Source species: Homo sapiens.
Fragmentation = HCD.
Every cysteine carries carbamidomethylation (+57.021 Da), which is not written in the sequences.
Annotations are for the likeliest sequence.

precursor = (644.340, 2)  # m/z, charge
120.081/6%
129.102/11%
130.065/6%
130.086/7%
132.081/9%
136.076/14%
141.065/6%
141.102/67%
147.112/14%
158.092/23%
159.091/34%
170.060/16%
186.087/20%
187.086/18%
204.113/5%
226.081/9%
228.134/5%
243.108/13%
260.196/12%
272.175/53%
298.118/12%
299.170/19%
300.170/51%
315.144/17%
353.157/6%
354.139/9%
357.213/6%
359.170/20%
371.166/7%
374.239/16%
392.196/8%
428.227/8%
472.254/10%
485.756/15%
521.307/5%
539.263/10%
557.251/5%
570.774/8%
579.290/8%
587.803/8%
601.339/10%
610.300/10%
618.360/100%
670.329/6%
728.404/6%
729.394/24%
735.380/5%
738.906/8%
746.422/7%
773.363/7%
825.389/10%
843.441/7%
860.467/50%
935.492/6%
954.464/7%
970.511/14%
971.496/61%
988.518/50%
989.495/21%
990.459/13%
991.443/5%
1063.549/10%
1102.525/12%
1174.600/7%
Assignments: 147.11 is y_1 +K, 260.20 is y_2 +L, 374.24 is y_3 +N, 521.31 is y_4 +F, 618.36 is y_5 +P, 746.42 is y_6 +Q, 860.47 is y_7 +N, 988.52 is y_8 +Q, 1174.60 is y_9 +W, 587.80 is y_9^2+, 300.17 is b_2 +IW, 428.23 is b_3 +Q, 670.33 is b_5 +NQ, 129.10 is y_1-H2O, 130.09 is y_1-NH3, 357.21 is y_3-NH3, 601.34 is y_5-NH3, 729.39 is y_6-NH3, 843.44 is y_7-NH3, 971.50 is y_8-NH3, 579.29 is y_9-NH3^2+, 272.18 is a_2, 228.13 is int(NL), 243.11 is int(QN), 315.14 is int(WQ), 359.17 is int(PFN), 371.17 is int(QNQ), 472.25 is int(PFNL), 120.08 is imm F, 159.09 is imm W
Peptide: IWQNQPFNLK
Confidence: very likely, 90%
Lower-ranked matches: none close
Cleavages seen: 9 of 9 | Protein match: Protein ecdysoneless homolog (ECD, O95905) | Organism: Homo sapiens | Measured neutral mass: 1286.665 Da | Residues whose order the peaks leave open: none